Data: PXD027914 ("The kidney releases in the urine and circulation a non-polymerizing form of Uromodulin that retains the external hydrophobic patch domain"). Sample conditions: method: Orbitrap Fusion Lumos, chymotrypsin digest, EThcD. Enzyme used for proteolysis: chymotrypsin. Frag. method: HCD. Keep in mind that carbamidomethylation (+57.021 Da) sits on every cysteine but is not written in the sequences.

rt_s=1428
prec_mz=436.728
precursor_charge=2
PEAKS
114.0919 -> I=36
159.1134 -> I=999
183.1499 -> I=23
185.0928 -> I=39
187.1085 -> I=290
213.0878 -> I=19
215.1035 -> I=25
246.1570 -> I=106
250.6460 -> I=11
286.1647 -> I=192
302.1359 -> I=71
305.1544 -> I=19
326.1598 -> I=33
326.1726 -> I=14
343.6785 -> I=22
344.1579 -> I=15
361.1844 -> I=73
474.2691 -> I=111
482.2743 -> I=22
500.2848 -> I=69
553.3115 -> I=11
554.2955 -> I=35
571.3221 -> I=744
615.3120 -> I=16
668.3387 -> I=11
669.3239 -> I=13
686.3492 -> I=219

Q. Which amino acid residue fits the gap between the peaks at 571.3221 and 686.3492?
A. The gap comes to 115.0271. The residue that fits is aspartate (D), residue mass 115.0269.

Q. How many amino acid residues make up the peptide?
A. It contains 8 residues.

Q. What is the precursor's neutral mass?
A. It comes to 871.441 Da, via (m/z − 1.00728) × 2.

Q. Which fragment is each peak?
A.
159.1134 → a2
185.0928 → int(DP-CO)
187.1085 → b2
213.0878 → int(DP)
215.1035 → int(VD)
246.1570 → y2
286.1647 → y5 2+
302.1359 → b3
326.1726 → int(DPL)
343.6785 → y6 2+
344.1579 → y3-NH3
361.1844 → y3
474.2691 → y4
482.2743 → int(PLDR)
553.3115 → y5-H2O
554.2955 → y5-NH3
571.3221 → y5
668.3387 → y6-H2O
669.3239 → y6-NH3
686.3492 → y6

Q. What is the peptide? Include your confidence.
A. SVDPLDRA
How sure: 99%

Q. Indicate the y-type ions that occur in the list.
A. y2, y3, y4, y5 and y6.

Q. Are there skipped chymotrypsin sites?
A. Yes, 1; the enzyme did not cut after L5.

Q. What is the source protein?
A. Gelsolin (GSN, P06396), residues 769 to 776 (shared; other genes: 1).